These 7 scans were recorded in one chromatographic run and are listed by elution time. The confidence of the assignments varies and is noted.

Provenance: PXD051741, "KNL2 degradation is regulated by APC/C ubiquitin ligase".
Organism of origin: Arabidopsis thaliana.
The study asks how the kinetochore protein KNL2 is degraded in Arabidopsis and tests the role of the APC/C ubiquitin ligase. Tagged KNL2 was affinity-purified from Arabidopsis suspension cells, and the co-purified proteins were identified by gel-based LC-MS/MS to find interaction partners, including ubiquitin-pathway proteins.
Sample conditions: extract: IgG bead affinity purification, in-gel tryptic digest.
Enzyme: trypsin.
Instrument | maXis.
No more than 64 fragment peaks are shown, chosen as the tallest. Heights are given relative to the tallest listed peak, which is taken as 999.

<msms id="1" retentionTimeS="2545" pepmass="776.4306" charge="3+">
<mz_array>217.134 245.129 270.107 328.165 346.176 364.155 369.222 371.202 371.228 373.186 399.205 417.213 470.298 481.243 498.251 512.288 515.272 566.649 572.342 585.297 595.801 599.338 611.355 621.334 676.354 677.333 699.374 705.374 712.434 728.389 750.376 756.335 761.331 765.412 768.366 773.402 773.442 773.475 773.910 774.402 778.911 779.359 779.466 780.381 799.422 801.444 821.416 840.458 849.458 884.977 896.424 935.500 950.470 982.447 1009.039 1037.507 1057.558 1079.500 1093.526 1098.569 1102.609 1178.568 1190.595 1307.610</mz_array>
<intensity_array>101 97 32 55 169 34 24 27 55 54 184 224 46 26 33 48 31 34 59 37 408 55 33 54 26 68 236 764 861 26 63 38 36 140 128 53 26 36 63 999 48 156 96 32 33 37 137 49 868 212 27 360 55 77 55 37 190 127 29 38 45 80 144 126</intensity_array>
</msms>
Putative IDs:
1) LVPFTAPAPSTAAAETTKPLSAGK selected as M+1 | highly likely
Chemical formula: C105H172N26O33; Calculated mass: 2325.2580 Da; Explained intensity: 38%; Bond coverage: 8 of 23
Annotated peaks: {"572.342": "y6", "1102.609": "y11", "765.412": "y16(2+)", "849.458": "y18(2+)", "884.977": "y19(2+)", "935.500": "y20(2+)", "1009.039": "y21(2+)", "1057.558": "y22(2+)", "705.374": "y22(3+)", "840.458": "y18-H2O(2+)", "611.355": "b6-H2O", "328.165": "int(PFT-H2O)", "346.176": "int(PFT)", "417.213": "int(PFTA)"}

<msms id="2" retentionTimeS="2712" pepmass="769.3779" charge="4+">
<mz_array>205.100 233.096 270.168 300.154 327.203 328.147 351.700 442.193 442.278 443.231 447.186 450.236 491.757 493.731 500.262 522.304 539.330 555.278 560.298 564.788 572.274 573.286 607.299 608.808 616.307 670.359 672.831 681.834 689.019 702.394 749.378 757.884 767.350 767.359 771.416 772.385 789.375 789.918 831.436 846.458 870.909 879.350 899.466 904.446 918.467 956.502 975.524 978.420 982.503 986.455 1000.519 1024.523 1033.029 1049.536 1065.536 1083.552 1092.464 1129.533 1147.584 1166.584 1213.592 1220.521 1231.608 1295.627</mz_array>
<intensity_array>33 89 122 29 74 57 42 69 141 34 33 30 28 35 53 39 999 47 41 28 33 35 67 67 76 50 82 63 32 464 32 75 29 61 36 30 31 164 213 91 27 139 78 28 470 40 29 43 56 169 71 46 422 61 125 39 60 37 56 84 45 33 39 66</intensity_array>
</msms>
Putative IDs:
1) LGHILKPGDQALGYDIYGANVNDNEMEK | highly likely
Chemical formula: C134H208N36O45S; Calculated mass: 3073.4815 Da; Explained intensity: 9%; Bond coverage: 7 of 27
Annotated peaks: {"879.350": "y7", "978.420": "y8", "1092.464": "y9", "1220.521": "y11", "789.918": "b15(2+)", "846.458": "b16(2+)", "956.502": "b18(2+)"}

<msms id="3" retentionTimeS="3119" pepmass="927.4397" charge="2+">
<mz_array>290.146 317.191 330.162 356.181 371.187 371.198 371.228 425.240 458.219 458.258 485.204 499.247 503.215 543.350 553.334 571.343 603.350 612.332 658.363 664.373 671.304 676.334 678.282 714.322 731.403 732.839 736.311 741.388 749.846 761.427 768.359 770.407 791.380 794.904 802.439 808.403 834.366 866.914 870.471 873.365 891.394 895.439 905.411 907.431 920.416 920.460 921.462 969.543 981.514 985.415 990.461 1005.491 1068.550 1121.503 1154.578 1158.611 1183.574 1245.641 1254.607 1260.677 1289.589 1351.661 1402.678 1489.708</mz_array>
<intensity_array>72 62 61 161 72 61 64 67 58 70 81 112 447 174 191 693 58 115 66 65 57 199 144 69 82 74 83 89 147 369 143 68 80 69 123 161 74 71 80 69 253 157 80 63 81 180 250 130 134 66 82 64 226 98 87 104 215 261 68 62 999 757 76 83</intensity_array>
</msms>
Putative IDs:
1) [Acetyl]-LAEM[Oxidation]PADSGYPAYLAAR | highly likely
Chemical formula: C82H124N20O27S; Calculated mass: 1852.8666 Da; Explained intensity: 34%; Bond coverage: 9 of 16
Annotated peaks: {"317.191": "y3", "664.373": "y6", "761.427": "y7", "981.514": "y9", "1068.550": "y10", "1183.574": "y11", "1254.607": "y12", "1351.661": "y13", "676.334": "y13(2+)", "749.846": "y14(2+)", "356.181": "b3", "503.215": "b4", "671.304": "b6", "873.365": "b8", "485.204": "b4-H2O", "895.439": "precursor-CH4SO(2+)"}

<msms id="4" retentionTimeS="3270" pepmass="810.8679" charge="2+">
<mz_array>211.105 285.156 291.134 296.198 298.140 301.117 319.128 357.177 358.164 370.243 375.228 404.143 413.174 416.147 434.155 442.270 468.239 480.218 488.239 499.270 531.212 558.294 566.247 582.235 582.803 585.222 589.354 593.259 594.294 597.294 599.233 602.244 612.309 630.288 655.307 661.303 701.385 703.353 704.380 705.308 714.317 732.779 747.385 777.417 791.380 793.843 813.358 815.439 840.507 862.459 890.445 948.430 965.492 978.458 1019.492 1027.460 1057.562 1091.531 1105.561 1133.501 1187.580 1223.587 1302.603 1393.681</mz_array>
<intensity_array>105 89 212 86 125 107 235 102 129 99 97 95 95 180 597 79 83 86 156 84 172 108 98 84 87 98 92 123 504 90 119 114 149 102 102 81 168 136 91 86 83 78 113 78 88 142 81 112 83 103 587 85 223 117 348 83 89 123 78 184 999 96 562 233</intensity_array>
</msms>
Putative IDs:
1) [Acetyl]-FEDPAEGEDTLVEK | more likely than not
Annotated peaks: {"375.228": "y3", "589.354": "y5", "704.380": "y6", "890.445": "y8", "1019.492": "y9", "1187.580": "y11", "594.294": "y11(2+)", "1302.603": "y12", "319.128": "b2", "434.155": "b3", "531.212": "b4", "602.244": "b5", "301.117": "b2-H2O", "416.147": "b3-H2O", "291.134": "a2", "298.140": "int(PAE)", "599.233": "int(PAEGED)"}

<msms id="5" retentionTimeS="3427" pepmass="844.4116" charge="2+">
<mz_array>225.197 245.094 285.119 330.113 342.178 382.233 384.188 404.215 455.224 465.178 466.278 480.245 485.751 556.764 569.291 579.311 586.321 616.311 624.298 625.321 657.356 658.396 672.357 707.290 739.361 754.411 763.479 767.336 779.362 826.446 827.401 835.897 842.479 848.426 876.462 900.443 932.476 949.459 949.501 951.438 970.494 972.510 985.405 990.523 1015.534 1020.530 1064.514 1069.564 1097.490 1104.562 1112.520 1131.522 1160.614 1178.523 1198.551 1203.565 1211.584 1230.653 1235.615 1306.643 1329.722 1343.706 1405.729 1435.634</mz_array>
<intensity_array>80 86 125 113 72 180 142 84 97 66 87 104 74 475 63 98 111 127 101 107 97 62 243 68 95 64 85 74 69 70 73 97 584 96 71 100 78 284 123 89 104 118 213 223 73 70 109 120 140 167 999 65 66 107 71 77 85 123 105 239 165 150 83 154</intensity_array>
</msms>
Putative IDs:
1) [Delta:H(2)C(2)]-LLEQDNPDLGYDAAK | highly likely
Calculated mass: 1686.8101 Da; Explained intensity: 17%; Bond coverage: 8 of 14
Annotated peaks: {"404.215": "y4", "624.298": "y6", "949.459": "y9", "1178.523": "y11", "1435.634": "y13", "382.233": "b3", "625.321": "b5", "739.361": "b6", "951.438": "b8", "1064.514": "b9", "225.197": "a2", "835.897": "precursor-NH3(2+)"}

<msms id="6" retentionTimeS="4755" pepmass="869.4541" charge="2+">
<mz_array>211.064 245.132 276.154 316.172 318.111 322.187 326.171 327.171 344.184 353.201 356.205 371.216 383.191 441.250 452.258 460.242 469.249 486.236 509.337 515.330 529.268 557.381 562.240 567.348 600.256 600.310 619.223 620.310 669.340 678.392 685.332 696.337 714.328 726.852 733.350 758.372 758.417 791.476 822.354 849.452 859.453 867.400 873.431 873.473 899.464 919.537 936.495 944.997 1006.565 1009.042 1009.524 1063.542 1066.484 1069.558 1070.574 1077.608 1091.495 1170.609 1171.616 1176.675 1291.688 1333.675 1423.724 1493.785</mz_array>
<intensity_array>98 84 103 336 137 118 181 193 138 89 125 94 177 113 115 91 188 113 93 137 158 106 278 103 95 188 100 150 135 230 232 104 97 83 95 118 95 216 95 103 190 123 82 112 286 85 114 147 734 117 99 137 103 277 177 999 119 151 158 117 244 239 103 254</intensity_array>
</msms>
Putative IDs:
1) MLAMDVASQIYNILR | almost certain
Chemical formula: C76H128N20O22S2; Calculated mass: 1736.8953 Da; Explained intensity: 37%; Bond coverage: 10 of 14
Annotated peaks: {"515.330": "y4", "678.392": "y5", "791.476": "y6", "919.537": "y7", "1006.565": "y8", "1077.608": "y9", "1176.675": "y10", "1291.688": "y11", "1493.785": "y13", "245.132": "b2", "316.172": "b3", "562.240": "b5", "714.328": "b7-H2O", "318.111": "int(AMD)"}

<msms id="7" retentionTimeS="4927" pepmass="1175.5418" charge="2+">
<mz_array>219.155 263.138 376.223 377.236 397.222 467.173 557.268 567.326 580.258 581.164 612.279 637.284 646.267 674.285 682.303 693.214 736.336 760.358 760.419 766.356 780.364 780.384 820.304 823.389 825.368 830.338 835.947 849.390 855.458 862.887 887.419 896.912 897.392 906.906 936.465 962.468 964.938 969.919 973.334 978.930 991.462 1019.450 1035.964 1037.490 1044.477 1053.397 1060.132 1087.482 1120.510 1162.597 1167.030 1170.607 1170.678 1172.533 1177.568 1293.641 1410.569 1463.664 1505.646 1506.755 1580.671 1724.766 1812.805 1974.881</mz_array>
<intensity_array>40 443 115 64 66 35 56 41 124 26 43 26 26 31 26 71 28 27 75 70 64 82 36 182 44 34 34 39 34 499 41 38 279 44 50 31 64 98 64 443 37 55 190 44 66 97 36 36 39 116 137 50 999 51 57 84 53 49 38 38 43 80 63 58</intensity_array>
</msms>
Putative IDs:
1) WPLDGPNPNETNQNFSYLPF | highly likely
Chemical formula: C109H148N26O33; Calculated mass: 2349.0702 Da; Explained intensity: 18%; Bond coverage: 8 of 19
Annotated peaks: {"263.138": "y2", "376.223": "y3", "887.419": "y7", "397.222": "b3", "780.364": "b7", "991.462": "b9", "1120.510": "b10", "1463.664": "b13", "1724.766": "b15", "1974.881": "b17", "1167.030": "precursor-NH3(2+)"}